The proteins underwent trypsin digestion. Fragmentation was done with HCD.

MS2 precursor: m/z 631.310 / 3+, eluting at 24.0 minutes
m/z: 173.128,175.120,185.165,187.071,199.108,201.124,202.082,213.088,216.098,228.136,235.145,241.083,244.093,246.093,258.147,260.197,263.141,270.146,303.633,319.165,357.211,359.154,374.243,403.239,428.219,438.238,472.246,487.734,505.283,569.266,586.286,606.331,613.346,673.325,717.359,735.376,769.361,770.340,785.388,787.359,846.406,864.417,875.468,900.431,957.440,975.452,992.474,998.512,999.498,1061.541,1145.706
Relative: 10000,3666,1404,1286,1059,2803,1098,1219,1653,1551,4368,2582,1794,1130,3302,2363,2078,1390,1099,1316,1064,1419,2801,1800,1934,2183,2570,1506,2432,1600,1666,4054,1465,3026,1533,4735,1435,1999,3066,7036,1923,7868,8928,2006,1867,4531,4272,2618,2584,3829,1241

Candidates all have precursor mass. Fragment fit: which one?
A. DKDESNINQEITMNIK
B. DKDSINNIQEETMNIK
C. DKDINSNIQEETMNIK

C, sequence DKDINSNIQEETMNIK. In terms of matched b and y ions, the counts are 5 for A, 11 for B and 13 for C.

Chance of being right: 0.99
Ions assigned: 202.082 = int NS; 228.136 = int IN; 246.093 = int MN; 260.197 = y2; 357.211 = y3-17; 359.154 = b3; 374.243 = y3; 472.246 = b4; 487.734 = y8-18^2; 505.283 = y4; 569.266 = b5-17; 586.286 = b5; 606.331 = y5; 673.325 = b6; 717.359 = y6-18; 735.376 = y6; 769.361 = b7-18; 770.340 = b7-17; 787.359 = b7; 846.406 = y7-18; 864.417 = y7; 900.431 = b8; 975.452 = y8-17; 992.474 = y8